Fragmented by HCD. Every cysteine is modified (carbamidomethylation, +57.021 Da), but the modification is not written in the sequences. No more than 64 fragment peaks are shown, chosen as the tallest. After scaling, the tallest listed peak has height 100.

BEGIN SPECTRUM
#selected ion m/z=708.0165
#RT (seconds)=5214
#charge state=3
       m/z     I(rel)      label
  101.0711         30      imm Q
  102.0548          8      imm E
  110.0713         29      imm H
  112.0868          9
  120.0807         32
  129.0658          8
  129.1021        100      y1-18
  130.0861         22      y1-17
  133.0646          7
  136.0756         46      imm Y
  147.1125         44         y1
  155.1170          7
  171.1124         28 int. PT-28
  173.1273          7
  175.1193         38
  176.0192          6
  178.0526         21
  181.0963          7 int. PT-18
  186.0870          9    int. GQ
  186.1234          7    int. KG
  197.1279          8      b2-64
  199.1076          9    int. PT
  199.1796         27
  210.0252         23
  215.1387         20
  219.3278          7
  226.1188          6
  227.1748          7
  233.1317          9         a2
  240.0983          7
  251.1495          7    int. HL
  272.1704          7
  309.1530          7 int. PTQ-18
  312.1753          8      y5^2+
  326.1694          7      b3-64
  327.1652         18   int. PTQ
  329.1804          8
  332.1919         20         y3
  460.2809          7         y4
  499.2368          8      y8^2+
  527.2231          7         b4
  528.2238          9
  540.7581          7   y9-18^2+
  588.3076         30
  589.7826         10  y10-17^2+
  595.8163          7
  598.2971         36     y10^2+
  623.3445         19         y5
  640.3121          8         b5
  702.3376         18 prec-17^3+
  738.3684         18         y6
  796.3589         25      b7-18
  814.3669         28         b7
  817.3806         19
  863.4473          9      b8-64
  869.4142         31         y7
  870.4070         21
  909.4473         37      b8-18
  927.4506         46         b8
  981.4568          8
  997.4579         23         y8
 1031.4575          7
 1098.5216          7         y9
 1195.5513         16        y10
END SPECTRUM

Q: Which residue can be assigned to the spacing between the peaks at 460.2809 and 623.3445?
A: Peak-to-peak difference 163.0636; matches tyrosine (Y), residue mass 163.0633.

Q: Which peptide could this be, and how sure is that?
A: M(ox)LEHLSSLPTQMDYKGQK
ID confidence: high

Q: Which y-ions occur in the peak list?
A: y1, y3, y4, y5, y6, y7, y8, y9 and y10.